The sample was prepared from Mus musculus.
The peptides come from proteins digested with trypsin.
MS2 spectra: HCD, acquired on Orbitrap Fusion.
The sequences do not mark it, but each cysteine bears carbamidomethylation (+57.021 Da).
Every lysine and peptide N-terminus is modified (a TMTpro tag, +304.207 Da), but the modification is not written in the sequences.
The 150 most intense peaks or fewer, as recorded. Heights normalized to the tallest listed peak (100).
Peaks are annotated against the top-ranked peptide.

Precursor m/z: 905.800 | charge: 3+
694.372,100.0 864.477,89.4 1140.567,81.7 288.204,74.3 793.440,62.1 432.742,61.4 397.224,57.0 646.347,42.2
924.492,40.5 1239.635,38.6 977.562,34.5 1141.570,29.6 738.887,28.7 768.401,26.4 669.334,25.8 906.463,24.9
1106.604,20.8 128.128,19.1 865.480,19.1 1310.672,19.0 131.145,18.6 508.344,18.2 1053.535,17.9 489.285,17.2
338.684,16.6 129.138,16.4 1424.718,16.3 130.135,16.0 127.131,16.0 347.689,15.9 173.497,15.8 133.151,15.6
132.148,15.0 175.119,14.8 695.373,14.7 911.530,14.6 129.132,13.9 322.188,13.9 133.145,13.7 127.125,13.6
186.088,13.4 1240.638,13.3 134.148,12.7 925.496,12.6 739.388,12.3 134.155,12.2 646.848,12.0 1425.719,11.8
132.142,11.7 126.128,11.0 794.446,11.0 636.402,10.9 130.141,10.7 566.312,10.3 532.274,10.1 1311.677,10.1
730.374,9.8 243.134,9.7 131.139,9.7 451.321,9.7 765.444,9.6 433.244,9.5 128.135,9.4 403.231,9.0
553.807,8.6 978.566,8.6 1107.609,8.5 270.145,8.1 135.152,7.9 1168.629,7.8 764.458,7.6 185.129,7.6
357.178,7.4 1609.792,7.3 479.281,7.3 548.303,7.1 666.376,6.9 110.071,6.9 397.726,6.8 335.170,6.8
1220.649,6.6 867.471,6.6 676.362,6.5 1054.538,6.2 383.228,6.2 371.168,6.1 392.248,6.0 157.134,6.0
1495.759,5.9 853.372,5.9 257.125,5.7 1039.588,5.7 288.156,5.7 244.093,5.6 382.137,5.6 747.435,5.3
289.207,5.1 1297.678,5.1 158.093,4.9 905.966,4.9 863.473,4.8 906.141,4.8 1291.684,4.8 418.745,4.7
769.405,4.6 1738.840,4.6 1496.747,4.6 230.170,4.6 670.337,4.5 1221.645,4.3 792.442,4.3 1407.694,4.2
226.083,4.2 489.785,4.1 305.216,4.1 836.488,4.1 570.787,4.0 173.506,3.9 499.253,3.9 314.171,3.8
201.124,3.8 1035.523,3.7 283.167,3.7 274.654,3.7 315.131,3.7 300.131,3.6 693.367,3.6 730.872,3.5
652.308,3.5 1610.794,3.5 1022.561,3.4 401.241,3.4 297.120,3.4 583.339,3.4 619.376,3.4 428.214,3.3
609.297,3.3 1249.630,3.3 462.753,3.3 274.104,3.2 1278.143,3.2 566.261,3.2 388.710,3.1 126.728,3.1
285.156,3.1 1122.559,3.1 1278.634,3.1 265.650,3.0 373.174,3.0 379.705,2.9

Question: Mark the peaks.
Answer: y1 175.12; y2 288.20; y3 403.23; y4 532.27; y5 669.33; y5^2+ 335.17; y6 768.40; y7 867.47; y8 924.49; y8^2+ 462.75; y9 1053.54; y10 1140.57; y10^2+ 570.79; y11 1239.64; y12 1310.67; y13 1424.72; y14 1495.76; y15 1609.79; y16 1738.84; b1 392.25; b2 479.28; b3 566.31; b4 694.37; b5 793.44; b6 864.48; b7 977.56; b8 1106.60; b9 1220.65; b10 1291.68; y1-17 158.09; y5-17 652.31; y9-18 1035.52; y10-18 1122.56; y13-17 1407.69; b3-18 548.30; b4-18 676.36; a4 666.38; a5 765.44; a6 836.49; int. AL-28 157.13; int. AL 185.13; int. NA 186.09; int. EN-18 226.08; int. LE 243.13; int. EN 244.09; int. ANA 257.13; int. SEG 274.10; int. NAV 285.16; int. ENA-18 297.12; int. NAN 300.13; int. ALE 314.17; int. ENA 315.13; int. LEN 357.18; int. NANA 371.17; int. VSEG 373.17; int. HED 382.14; int. ALEN 428.21; immonium H 110.07; tag ion 305.22; reporter 126.13; reporter 127.13; reporter 127.13; reporter 128.13; reporter 128.14; reporter 129.13; reporter 129.14; reporter 130.14; reporter 130.14; reporter 131.14; reporter 131.15; reporter 132.14; reporter 132.15; reporter 133.15; reporter 133.15; reporter 134.15; reporter 134.16; reporter 135.15; y2 M+1 289.21; y5 M+1 670.34; b4 M+1 695.37; y6 M+1 769.41; b5 M+1 794.45; b6 M+1 865.48; y8 M+1 925.50; b7 M+1 978.57; y9 M+1 1054.54; b8 M+1 1107.61; y10 M+1 1141.57; b9 M+1 1221.65; y11 M+1 1240.64; y12 M+1 1311.68; y13 M+1 1425.72; y15 M+1 1610.79

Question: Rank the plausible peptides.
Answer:
#1 SSSQVALENANAVSEGVVHEDLR 0.99

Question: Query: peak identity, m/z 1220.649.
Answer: The peak at m/z 1220.649 is b9: the first 9 residues (SSSQVALEN), charge 1+.